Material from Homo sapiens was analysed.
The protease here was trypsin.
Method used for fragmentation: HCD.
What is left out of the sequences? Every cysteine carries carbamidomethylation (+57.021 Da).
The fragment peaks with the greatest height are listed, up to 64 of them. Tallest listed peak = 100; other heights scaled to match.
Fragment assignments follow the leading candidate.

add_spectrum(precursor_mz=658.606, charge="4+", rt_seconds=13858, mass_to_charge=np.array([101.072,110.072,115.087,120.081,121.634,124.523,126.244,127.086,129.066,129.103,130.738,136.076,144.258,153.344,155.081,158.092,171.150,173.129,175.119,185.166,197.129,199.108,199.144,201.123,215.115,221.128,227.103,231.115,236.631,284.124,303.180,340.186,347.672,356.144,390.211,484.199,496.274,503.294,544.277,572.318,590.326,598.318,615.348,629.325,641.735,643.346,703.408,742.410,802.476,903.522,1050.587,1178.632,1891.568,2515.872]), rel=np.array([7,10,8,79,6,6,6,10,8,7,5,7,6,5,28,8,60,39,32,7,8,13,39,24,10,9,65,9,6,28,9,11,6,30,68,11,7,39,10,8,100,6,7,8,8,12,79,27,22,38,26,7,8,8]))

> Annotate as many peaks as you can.
175.12: y_1+ +R
303.18: y_3+ +AG
390.21: y_4+ +S
503.29: y_5+ +L
590.33: y_6+ +S
703.41: y_7+ +L
802.48: y_8+ +V
903.52: y_9+ +T
1050.59: y_10+ +F
1178.63: y_11+ +Q
199.14: b_2+ +VV
629.33: b_6+
742.41: b_7+ +L
158.09: y_1-NH3+
215.12: y_2-NH3+
572.32: y_6-H2O+
171.15: a_2+
127.09: GP-CO internal
129.07: AG internal
155.08: GP internal
173.13: SL-CO internal
199.11: PE-CO internal
201.12: SL internal
227.10: PE internal
284.12: GPE internal
340.19: PEL internal
356.14: PEE internal
101.07: imm. Q
120.08: imm. F

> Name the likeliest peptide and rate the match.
{"VVFGPELVSLGPEEQFTVLSLSAGR": "99%"}

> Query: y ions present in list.
y1, y3, y4, y5, y6, y7, y8, y9, y10 and y11.

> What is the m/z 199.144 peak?
The peak at m/z 199.144 is b_2+: the first 2 residues (VV), charge 1+.